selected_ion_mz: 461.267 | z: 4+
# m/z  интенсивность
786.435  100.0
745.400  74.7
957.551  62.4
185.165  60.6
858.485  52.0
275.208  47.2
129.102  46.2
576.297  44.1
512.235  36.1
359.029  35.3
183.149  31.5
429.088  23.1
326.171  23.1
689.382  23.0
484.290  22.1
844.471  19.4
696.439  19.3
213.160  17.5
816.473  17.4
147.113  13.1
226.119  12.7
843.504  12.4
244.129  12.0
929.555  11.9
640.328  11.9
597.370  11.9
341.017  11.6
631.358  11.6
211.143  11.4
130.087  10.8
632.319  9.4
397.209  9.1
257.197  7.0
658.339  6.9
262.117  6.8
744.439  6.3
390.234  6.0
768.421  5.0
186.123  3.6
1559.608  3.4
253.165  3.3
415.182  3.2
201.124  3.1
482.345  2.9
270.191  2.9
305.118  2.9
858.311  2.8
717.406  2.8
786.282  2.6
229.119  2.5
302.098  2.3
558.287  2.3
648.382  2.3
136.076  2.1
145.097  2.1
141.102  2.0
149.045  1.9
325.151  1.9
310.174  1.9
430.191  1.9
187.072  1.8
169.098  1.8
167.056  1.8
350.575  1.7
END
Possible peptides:
1) VLIRVDFNVPLDADKK [0.99]
Mods: none | Molecular formula: C84H140N22O24 | Share of listed intensity explained: 67% | Backbone bonds with an ion: 11 of 15 | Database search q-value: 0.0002 | Residues whose order the peaks leave open: V1-L2, I3-R4, V5-D6, D12-A13
Explained peaks: {"y1": 147.113, "y2": 275.208, "y3": 390.234, "y5": 576.297, "y6": 689.382, "y7": 786.435, "b2": 213.160, "b4": 482.345, "b6": 696.439, "b7": 843.504, "b8": 957.551, "y1-H2O": 129.102, "y1-NH3": 130.087, "y2-H2O": 257.197, "y5-H2O": 558.287, "y7-H2O": 768.421, "a2": 185.165, "a8": 929.555, "internal-PL-CO": 183.149, "internal-DA": 187.072, "internal-LD-CO": 201.124, "internal-PL": 211.143, "internal-LD": 229.119, "internal-DK": 244.129, "internal-FN": 262.117, "internal-IR": 270.191, "internal-DAD": 302.098, "internal-PLD": 326.171, "internal-PLDA": 397.209, "internal-LDAD": 415.182, "internal-DADK": 430.191, "internal-IRVD": 484.290, "internal-PLDAD": 512.235, "internal-PLDADK": 640.328}

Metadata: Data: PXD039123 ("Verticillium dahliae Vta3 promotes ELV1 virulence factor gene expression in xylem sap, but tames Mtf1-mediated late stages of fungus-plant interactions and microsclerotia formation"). The sample analysed here came from Verticillium dahliae JR2. The sample: strain: JR2; material: mycelium; medium: potato dextrose medium; time: 5 days growth; extract: GFP-Trap pull-down eluate. The digestion used trypsin. Measured on Q Exactive HF. Fragment m/z values are singly charged equivalents where a charge could be assigned, and as recorded otherwise.